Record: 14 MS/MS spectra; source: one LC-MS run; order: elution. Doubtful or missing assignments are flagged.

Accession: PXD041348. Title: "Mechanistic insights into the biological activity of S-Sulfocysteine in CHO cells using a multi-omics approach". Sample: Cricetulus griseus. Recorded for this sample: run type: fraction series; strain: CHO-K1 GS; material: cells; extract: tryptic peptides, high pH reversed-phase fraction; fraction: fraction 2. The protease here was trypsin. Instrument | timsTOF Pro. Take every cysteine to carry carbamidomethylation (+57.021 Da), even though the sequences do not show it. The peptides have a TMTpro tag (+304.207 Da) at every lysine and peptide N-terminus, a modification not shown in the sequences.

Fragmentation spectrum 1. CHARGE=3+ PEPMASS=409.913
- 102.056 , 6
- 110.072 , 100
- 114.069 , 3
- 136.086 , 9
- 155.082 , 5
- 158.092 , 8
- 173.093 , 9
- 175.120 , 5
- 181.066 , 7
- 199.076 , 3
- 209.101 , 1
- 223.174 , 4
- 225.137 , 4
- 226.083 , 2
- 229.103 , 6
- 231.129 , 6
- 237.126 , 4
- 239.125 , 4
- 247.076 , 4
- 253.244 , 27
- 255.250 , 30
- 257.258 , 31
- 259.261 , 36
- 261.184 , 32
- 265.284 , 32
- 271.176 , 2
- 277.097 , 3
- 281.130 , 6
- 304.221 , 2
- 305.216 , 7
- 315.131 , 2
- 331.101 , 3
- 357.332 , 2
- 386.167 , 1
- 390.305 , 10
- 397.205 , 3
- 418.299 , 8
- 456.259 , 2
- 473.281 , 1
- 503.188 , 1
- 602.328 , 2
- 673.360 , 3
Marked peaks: y1 +R at 175.12 | y4 +NAI at 473.28 | y5 +E at 602.33 | y6 +A at 673.36 | b1 +I at 418.30 | y1-NH3 at 158.09 | y2-NH3 at 271.18 | y4-NH3 at 456.26 | y7-NH3++ at 397.21 | a1 at 390.31 | internal-AEN at 315.13 | internal-AENA at 386.17 | immonium E at 102.06 | immonium H at 110.07 | intact tag at 305.22
Rank 1: IHAENAIR, probability 0.90
Chemical formula: C47[13C]7H91N15[15N]2O15
Theoretical neutral mass: 1226.7056 Da
Intensity explained: 36%
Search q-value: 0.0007

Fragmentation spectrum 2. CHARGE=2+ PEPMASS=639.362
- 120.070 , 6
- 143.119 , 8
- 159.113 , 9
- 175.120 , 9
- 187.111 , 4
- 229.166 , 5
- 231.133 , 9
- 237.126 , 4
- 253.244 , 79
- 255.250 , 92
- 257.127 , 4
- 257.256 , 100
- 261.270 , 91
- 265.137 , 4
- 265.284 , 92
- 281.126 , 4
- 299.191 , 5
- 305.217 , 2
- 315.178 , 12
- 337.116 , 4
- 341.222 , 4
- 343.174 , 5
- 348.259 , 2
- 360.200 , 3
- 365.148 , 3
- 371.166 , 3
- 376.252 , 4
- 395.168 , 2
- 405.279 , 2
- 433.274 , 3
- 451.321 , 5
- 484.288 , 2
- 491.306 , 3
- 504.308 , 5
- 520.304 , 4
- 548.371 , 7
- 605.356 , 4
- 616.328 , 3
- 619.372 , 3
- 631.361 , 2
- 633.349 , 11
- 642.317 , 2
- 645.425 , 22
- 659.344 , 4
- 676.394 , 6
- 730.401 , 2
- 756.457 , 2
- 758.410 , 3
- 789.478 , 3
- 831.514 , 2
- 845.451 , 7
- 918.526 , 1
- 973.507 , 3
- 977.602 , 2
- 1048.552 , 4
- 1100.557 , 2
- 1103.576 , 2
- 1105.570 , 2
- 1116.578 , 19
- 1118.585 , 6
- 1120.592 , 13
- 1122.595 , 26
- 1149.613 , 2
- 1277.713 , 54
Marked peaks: y1 +R at 175.12 | y4 +GGA at 360.20 | y7 +GIE at 659.34 | y8 +V at 758.41 | y9 +S at 845.45 | b1 +Q at 433.27 | b2 +S at 520.30 | b3 +V at 619.37 | b4 +G at 676.39 | b5 +I at 789.48 | b6 +E at 918.53 | y4-NH3 at 343.17 | y7-NH3 at 642.32 | a1 at 405.28 | p at 1277.71
Rank 1: QSVGIEGGAR, probability 0.90
Chemical formula: C47[13C]7H93N15[15N]2O18
Theoretical neutral mass: 1276.7060 Da
Intensity explained: 13%
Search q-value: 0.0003
From protein: Long-chain-fatty-acid--CoA ligase (Acsl5, A0A8C2MK35)
Location: 47-56
Organism: Cricetulus griseus

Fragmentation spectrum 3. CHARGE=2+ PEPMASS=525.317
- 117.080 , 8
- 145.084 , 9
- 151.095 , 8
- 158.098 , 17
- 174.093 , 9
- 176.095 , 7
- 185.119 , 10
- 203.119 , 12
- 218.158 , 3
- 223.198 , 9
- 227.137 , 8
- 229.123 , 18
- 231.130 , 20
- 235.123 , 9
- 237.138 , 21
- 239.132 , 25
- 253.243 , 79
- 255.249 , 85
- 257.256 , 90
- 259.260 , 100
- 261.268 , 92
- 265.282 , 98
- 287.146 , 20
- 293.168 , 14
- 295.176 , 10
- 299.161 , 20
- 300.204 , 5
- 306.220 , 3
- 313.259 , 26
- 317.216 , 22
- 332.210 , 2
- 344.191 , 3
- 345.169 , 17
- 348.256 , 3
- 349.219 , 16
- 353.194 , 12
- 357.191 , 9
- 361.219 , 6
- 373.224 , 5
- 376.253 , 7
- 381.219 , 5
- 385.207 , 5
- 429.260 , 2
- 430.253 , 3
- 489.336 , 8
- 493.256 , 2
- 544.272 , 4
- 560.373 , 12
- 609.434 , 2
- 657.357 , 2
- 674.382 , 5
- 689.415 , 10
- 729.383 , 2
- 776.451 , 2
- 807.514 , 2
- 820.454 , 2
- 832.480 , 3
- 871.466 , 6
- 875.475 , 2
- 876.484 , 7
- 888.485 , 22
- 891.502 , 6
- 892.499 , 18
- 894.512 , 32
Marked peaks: y3 +SVR at 361.22 | y6 +LAE at 674.38 | b1 +A at 376.25 | b2 +L at 489.34 | b3 +A at 560.37 | b4 +E at 689.42 | b5 +S at 776.45 | y3-NH3 at 344.19 | y5-NH3 at 544.27 | y6-NH3 at 657.36 | a1 at 348.26
Rank 1: ALAESVR, probability 0.90
Chemical formula: C39[13C]7H81N11[15N]2O14
Theoretical neutral mass: 1048.6201 Da
Intensity explained: 6%
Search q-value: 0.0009

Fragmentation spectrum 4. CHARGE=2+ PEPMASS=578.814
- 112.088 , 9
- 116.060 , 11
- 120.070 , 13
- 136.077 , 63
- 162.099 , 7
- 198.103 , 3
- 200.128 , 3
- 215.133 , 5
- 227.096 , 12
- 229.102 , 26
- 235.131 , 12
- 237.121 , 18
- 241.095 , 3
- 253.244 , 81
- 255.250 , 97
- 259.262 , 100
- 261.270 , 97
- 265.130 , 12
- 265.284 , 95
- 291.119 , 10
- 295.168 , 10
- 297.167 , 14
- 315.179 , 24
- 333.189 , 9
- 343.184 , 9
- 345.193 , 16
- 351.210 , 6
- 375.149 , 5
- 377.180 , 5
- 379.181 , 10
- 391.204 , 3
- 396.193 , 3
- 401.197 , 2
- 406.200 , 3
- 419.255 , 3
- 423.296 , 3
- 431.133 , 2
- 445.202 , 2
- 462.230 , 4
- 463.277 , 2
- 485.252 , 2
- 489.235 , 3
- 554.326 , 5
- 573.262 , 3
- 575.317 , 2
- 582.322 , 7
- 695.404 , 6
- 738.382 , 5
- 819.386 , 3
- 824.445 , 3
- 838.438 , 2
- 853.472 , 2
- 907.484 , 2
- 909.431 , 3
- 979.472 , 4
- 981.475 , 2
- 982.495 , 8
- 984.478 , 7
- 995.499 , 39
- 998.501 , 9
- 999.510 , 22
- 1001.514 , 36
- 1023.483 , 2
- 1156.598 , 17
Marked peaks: y3 +TGR at 333.19 | y4 +E at 462.23 | y5 +L at 575.32 | y6 +Y at 738.38 | b1 +N at 419.26 | b2 +Y at 582.32 | b3 +L at 695.40 | b4 +E at 824.45 | y3-H2O at 315.18 | y4-NH3 at 445.20 | b5-H2O at 907.48 | a2 at 554.33 | immonium R-NH3 at 112.09 | immonium Y at 136.08
Rank 1: NYLETGR, probability 0.90
Chemical formula: C44[13C]7H82N12[15N]2O16
Theoretical neutral mass: 1155.6209 Da
Intensity explained: 14%
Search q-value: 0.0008
From protein: Adenosine 3'-phospho 5'-phosphosulfate transporter 1 (Slc35b2, A0A9J7J1R8)
Location: 65-71
Organism: Cricetulus griseus

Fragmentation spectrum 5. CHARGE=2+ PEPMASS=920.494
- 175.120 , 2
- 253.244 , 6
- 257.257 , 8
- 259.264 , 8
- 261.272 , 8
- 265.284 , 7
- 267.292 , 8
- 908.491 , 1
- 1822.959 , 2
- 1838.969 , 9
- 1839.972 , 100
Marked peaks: y1 +R at 175.12 | p at 1839.97
Rank 1: ASSQTEILSTQSQR, probability 0.60

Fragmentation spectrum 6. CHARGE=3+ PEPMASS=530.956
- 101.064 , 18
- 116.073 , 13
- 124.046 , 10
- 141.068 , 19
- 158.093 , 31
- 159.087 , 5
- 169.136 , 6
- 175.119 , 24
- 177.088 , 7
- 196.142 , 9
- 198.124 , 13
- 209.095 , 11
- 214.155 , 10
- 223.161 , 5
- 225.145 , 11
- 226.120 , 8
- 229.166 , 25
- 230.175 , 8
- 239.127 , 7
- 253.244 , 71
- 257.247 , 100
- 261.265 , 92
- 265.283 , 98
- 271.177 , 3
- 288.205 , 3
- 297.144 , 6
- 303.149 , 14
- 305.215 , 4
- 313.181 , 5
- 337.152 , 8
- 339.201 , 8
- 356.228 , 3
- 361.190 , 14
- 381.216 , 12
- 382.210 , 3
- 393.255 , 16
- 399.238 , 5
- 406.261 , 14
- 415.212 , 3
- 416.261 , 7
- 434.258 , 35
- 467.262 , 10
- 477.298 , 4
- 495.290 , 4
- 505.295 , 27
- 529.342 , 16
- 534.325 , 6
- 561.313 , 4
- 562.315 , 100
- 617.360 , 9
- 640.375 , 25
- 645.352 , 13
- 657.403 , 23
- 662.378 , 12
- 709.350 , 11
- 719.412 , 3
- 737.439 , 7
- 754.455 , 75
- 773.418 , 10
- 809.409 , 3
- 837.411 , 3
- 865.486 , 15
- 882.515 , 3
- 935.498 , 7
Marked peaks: y1 +R at 175.12 | y2 +I at 288.21 | y3 +Q at 416.26 | y4 +L at 529.34 | y5 +Q at 657.40 | y6 +P at 754.46 | y7 +Q at 882.52 | b1 +E at 434.26 | b2 +A at 505.30 | b3 +G at 562.32 | b4 +M(+15.99) at 709.35 | b5 +Q at 837.41 | y1-NH3 at 158.09 | y2-NH3 at 271.18 | y3-NH3 at 399.24 | y5-NH3 at 640.38 | y7-NH3 at 865.49 | b4-CH4SO at 645.35 | a1 at 406.26 | a2 at 477.30 | a3 at 534.33 | a5 at 809.41 | internal-PQL at 339.20 | internal-QPQL at 467.26 | intact tag at 305.22
Rank 1: EAGM(+15.99)QPQLQIR, probability 0.99
Chemical formula: C61[13C]7H116N18[15N]2O21S
Theoretical neutral mass: 1589.8520 Da
Intensity explained: 40%
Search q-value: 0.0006

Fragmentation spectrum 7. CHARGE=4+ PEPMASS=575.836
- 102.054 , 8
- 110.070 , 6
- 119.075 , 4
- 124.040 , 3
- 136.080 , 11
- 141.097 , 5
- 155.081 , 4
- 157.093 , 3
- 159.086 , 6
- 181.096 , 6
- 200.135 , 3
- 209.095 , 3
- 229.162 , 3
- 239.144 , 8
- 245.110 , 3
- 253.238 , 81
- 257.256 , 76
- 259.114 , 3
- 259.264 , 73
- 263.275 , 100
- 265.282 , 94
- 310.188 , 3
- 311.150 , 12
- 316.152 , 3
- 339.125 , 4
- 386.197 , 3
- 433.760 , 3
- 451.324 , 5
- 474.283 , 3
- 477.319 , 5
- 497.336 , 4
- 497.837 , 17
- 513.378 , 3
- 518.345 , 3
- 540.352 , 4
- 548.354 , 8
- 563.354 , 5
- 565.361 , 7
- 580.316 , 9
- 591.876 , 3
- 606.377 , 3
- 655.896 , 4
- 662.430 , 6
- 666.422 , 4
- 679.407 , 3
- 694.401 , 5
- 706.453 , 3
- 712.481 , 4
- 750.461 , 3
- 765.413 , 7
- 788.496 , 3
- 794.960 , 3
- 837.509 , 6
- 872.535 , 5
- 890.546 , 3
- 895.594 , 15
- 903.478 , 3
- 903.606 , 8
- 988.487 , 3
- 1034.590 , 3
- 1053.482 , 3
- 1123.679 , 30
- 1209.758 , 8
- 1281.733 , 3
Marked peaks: y1 +K at 451.32 | y2 +N at 565.36 | y3 +E at 694.40 | b3 +KSA at 895.59 | b4++ +V at 497.84 | b5 +E at 1123.68 | y8-H2O++ at 580.32 | b10-H2O++ at 794.96 | immonium E at 102.05
Rank 1: KSAVESVEPAENK, probability 0.90
Chemical formula: C82[13C]21H173N19[15N]6O32
Theoretical neutral mass: 2299.3205 Da
Intensity explained: 13%
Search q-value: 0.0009

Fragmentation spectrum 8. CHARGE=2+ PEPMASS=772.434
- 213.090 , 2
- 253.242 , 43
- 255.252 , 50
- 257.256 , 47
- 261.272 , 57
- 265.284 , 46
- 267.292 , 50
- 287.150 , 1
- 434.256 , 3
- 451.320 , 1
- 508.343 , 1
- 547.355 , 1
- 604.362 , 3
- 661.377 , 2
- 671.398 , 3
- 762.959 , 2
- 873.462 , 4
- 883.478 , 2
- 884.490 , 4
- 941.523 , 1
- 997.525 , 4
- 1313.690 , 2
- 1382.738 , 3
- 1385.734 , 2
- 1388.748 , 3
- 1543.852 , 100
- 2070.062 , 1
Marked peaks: y1 +K at 451.32 | y2 +G at 508.34 | y3 +Y at 671.40 | y5 +PD at 883.48 | y7 +GG at 997.53 | b1 +E at 434.26 | b3 +LG at 604.36 | b4 +G at 661.38 | b6 +PD at 873.46 | p at 1543.85
Rank 1: ELGGPDYGK, probability 0.90
Chemical formula: C57[13C]14H112N12[15N]4O21
Theoretical neutral mass: 1542.8539 Da
Intensity explained: 28%
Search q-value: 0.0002
From protein: Pre-mRNA-splicing factor ISY1 homolog (Isy1, G3HID7)
Location: 93-101
Organism: Cricetulus griseus

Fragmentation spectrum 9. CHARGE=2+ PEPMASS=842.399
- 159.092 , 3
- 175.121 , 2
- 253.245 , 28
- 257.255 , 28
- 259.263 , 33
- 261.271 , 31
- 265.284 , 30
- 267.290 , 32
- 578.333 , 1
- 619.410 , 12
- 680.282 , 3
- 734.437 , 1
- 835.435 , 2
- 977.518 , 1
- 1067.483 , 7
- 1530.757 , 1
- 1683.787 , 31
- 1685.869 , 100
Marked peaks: y1 +R at 175.12 | y6 at 680.28 | p at 1683.79 | immonium W at 159.09
Rank 1: AWQGAADGGMMER, probability 0.60

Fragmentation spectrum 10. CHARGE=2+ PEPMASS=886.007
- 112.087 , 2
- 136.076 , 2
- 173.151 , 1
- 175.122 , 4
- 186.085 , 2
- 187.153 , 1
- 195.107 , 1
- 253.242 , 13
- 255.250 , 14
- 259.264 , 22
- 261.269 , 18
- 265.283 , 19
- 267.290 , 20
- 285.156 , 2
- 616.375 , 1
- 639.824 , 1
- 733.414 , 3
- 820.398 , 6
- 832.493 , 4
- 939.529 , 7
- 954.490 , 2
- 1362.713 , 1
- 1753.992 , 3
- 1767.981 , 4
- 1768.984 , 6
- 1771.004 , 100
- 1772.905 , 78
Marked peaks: y1 +R at 175.12 | y5 at 616.38 | y8 +PPE at 939.53 | b5 at 733.41 | b6 +V at 832.49 | p at 1771.00 | immonium R-NH3 at 112.09
Rank 1: QAGTAVPPEVQTLR, probability 0.90
Chemical formula: C71[13C]7H132N20[15N]2O24
Theoretical neutral mass: 1769.9960 Da
Intensity explained: 36%
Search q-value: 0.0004

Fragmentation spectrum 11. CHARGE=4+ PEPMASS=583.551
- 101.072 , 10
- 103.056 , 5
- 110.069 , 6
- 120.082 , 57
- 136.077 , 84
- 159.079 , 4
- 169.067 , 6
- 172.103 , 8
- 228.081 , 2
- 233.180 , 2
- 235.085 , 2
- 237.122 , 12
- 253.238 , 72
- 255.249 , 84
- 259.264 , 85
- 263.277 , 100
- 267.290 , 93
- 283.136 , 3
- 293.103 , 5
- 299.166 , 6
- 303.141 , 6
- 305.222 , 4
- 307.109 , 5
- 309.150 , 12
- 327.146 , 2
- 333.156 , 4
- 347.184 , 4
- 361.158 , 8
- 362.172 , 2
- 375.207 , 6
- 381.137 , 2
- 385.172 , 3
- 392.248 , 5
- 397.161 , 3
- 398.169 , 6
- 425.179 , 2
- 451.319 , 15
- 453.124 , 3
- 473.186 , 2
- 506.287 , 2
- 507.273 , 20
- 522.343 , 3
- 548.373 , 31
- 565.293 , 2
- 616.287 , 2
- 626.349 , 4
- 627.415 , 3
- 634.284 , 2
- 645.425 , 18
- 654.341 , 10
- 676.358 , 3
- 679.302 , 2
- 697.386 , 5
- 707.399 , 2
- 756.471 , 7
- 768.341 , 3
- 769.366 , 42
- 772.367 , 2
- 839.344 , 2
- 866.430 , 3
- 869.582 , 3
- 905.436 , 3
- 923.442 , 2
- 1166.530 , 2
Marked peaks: y1 +K at 451.32 | y2 +P at 548.37 | y3 +P at 645.43 | b1 +S at 392.25 | b2 +D at 507.27 | b3 +F at 654.34 | b4 +D at 769.37 | b6 +PG at 923.44 | b8 +QD at 1166.53 | y3-H2O at 627.42 | b6-H2O at 905.44 | a3 at 626.35 | internal-DPGQ at 398.17 | immonium Q at 101.07 | immonium F at 120.08 | immonium Y at 136.08
Rank 1: SDFDPGQDTYQQPPK, probability 0.99
Chemical formula: C91[13C]14H157N21[15N]4O34
Theoretical neutral mass: 2330.1676 Da
Intensity explained: 34%
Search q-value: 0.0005

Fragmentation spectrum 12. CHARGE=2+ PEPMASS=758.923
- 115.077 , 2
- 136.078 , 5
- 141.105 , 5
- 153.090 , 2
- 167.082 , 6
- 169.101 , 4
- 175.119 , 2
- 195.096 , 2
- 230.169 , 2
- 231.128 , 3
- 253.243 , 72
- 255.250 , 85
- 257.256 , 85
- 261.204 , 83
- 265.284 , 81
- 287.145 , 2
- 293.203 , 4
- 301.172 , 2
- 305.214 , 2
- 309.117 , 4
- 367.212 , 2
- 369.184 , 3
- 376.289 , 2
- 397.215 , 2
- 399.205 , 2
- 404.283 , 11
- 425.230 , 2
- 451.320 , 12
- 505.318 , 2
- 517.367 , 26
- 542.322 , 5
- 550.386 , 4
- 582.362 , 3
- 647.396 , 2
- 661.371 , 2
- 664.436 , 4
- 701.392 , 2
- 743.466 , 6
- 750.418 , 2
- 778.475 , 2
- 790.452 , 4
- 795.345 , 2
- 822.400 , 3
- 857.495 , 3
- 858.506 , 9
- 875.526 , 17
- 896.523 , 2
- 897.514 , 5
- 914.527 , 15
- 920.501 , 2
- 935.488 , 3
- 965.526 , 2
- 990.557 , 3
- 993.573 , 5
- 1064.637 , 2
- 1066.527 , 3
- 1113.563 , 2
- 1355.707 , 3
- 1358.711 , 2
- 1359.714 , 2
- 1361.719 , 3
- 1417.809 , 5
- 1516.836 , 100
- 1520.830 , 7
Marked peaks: y1 +K at 451.32 | y2 +M at 582.36 | y6 at 1113.56 | b1 +V at 404.28 | b4 +EEC at 822.40 | b5 +I at 935.49 | b6 +M at 1066.53 | a1 at 376.29 | p at 1516.84 | intact tag at 305.21
Rank 1: VEECIMK, probability 0.90
Chemical formula: C53[13C]14H115N11[15N]4O19S2
Theoretical neutral mass: 1515.8286 Da
Intensity explained: 19%
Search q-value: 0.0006
Probably co-isolated: VIPENGPAAQDPNNVK/3 at m/z 757.76, with b2 at 517.37 | y2 at 550.39 | y3 at 664.44 | b4 at 743.47 | y4 at 778.48 | y5 at 875.53 | b6 at 914.53 | y6 at 990.56

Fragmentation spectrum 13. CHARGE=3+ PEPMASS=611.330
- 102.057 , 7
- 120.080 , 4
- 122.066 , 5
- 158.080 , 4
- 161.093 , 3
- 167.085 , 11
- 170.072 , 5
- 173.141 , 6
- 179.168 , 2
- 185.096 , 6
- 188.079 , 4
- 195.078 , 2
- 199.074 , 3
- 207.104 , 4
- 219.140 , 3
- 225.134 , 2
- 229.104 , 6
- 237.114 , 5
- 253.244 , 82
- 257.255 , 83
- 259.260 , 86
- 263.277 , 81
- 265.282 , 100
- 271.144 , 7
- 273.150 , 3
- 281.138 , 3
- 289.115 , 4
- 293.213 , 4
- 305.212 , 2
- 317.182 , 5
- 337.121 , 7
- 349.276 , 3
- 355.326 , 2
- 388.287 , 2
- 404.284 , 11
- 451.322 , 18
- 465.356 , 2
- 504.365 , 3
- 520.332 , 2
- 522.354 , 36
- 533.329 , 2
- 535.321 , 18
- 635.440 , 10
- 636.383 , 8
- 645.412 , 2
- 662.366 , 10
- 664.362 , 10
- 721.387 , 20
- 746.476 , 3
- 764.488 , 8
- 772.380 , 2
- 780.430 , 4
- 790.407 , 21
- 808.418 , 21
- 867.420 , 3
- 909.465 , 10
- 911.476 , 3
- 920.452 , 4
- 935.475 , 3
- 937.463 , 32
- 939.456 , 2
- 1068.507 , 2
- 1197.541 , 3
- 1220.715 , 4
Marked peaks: y1 +K at 451.32 | y2 +A at 522.35 | y3 +L at 635.44 | y4 +E at 764.49 | b1 +V at 404.28 | b2 +M at 535.32 | b3 +E at 664.36 | b4 +G at 721.39 | b5 +S at 808.42 | b6 +E at 937.46 | b7 +M at 1068.51 | b8 +E at 1197.54 | y4-H2O at 746.48 | b5-H2O at 790.41 | a3 at 636.38 | a6 at 909.47 | intact tag at 305.21
Rank 1: VMEGSEMELAK, probability 0.99
Chemical formula: C66[13C]14H136N14[15N]4O25S2
Theoretical neutral mass: 1830.9717 Da
Intensity explained: 28%
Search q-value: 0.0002

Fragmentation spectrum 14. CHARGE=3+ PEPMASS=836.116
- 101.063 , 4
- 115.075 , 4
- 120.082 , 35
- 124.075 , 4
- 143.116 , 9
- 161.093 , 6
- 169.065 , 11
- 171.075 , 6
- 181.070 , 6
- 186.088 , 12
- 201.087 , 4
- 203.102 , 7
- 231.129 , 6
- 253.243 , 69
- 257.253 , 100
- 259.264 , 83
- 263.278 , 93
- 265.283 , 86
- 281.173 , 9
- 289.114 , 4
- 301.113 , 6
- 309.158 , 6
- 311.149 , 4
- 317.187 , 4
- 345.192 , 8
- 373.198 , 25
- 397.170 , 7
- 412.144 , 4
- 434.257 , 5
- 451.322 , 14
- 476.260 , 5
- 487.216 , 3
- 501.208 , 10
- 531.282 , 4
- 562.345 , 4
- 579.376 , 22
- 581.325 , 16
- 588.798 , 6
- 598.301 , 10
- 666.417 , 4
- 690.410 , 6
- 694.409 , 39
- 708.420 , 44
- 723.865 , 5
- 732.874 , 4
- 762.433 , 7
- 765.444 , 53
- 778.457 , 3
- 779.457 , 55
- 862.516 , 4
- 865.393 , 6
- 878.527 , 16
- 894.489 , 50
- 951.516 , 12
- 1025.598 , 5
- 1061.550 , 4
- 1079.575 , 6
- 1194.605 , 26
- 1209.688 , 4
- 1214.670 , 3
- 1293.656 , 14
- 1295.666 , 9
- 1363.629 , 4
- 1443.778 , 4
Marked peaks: y1 +K at 451.32 | y2 +Q at 579.38 | y3 +E at 708.42 | y4 +A at 779.46 | y5 +V at 878.53 | y6 +F at 1025.60 | b1 +E at 434.26 | b2 +F at 581.33 | b3 +L at 694.41 | b4 +A at 765.44 | b5 +E at 894.49 | b6 +G at 951.52 | b7 +Q at 1079.58 | b8 +D at 1194.61 | b9 +V at 1293.66 | y2-NH3 at 562.35 | y3-H2O at 690.41 | y4-NH3 at 762.43 | b7-H2O at 1061.55 | a3 at 666.42 | internal-GQD at 301.11 | immonium F at 120.08
Rank 1: EFLAEGQDVSTFVAEQK, probability 0.99
Chemical formula: C100[13C]14H178N22[15N]4O36
Theoretical neutral mass: 2505.3248 Da
Intensity explained: 40%
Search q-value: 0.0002